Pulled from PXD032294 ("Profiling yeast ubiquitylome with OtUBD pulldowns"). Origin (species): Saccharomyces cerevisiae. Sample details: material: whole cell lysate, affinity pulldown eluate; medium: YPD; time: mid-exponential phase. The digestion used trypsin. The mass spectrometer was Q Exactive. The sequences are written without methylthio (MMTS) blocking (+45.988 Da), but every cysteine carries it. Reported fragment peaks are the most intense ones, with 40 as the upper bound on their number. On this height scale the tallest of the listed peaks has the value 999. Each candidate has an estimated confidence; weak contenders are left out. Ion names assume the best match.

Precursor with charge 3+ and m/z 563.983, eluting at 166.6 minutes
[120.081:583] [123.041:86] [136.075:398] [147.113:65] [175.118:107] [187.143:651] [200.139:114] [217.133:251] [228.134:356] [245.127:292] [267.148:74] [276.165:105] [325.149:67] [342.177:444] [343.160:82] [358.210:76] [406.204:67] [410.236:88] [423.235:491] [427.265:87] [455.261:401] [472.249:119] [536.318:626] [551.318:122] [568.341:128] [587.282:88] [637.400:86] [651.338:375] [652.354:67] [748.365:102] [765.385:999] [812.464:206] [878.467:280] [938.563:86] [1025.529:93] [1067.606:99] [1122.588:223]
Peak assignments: 175.118 (y1 +R); 276.165 (y2 +T); 423.235 (y3 +F); 536.318 (y4 +I); 651.338 (y5 +D); 765.385 (y6 +N); 878.467 (y7 +I); 1025.529 (y8 +F); 1122.588 (y9 +P); 228.134 (b2 +LN); 342.177 (b3 +N); 455.261 (b4 +I); 568.341 (b5 +L); 812.464 (b7 +PF); 406.204 (y3-17); 748.365 (y6-17); 325.149 (b3-17); 551.318 (b5-17); 200.139 (a2); 427.265 (a4); 217.133 (internal PF-28); 245.127 (internal PF); 343.160 (internal IND); 358.210 (internal LPF); 587.282 (internal PFIND); 120.081 (immonium F)
Peptide: LNNILPFINDIFTR - secure
Elemental formula: C79H124N20O21; Calculated monoisotopic mass: 1688.9250 Da; Intensity explained: 79%; Cleavages seen: 12 of 13; From protein: Importin beta SMX1 (SXM1, Q04175); Location: 402-415; Neutral mass: 1688.927 Da